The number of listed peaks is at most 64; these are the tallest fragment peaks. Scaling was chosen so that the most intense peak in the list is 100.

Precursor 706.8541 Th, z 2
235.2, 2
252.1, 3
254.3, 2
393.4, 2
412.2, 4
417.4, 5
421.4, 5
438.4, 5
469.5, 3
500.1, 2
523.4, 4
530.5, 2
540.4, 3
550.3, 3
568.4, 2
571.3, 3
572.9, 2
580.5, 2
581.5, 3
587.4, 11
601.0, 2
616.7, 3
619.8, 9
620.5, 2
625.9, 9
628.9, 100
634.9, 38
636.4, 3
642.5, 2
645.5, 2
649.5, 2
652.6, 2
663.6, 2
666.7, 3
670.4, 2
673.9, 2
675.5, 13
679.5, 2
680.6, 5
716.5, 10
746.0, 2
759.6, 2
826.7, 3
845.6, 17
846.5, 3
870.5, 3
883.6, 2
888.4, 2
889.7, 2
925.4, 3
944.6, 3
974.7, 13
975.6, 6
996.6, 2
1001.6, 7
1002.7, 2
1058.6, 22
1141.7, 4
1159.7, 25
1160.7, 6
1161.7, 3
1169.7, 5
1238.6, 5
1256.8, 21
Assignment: (cam)-VPTGGVEEGLLER [fair, 80%]
Measured neutral mass: 1411.694 Da
Peak annotations: 254.3 b2, 412.2 b4, 417.4 y3, 469.5 b5, 530.5 y4, 540.4 a6, 550.3 b6-H2O, 568.4 b6, 587.4 y5, 619.8 y12-H2O++, 628.9 y12++, 716.5 y6, 845.6 y7, 846.5 y7 13C, 883.6 b9, 944.6 y8, 996.6 b10, 1001.6 y9, 1002.7 y9 13C, 1058.6 y10, 1141.7 y11-H2O, 1159.7 y11, 1160.7 y11 13C, 1256.8 y12

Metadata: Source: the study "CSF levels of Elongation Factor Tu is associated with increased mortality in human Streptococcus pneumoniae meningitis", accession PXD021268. Sample origin: Homo sapiens. Conditions of this sample: material: cerebrospinal fluid; clinical group: pneumococcal meningitis; time: hospital admission, before antibiotics. Digestion was done with trypsin. The instrument was LTQ Orbitrap, and the fragmentation method was CID. Low-resolution MS/MS; allow 0.5 m/z on fragment masses.